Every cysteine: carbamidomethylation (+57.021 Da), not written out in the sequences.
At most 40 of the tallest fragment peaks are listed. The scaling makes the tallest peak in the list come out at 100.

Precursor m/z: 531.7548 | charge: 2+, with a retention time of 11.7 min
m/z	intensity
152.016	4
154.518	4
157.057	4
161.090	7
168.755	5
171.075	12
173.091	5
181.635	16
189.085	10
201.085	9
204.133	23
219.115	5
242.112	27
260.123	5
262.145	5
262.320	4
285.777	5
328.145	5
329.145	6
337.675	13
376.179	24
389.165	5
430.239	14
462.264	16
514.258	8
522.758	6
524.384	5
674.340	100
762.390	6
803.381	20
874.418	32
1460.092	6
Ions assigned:
  161.090 a2
  171.075 b2-H2O
  173.091 int TA
  189.085 b2
  201.085 int AE
  242.112 b3-H2O
  260.123 b3
  262.145 y2
  337.675 y6^2
  389.165 b4
  462.264 y4
  674.340 y6
  803.381 y7
  874.418 y8
Putative IDs:
1. STAEPDSLSR, probability 85%
Chemical formula: C42H71N13O19; Calculated monoisotopic mass: 1061.4989 Da; Error: -3.6 ppm; Explained intensity: 64%; Bonds covered: 5 of 9; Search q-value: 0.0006; Source protein: Nucleus-vacuole junction protein 1 (NVJ1, P38881); Measured neutral mass: 1061.495 Da; Specificity: one end was not made by the enzyme; Residues the ladder does not order: S1-T2, P5-D6, S7-L8, S9-R10

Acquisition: Taxon: Saccharomyces cerevisiae. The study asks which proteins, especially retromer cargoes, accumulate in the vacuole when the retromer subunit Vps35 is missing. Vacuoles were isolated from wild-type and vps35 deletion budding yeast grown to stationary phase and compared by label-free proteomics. The sample: strain: BY4741; material: isolated vacuoles; genotype: vps35 deletion; time: stationary phase. The digest was prepared with trypsin. Mass spectrometer: Orbitrap Eclipse. Fragmentation method: HCD.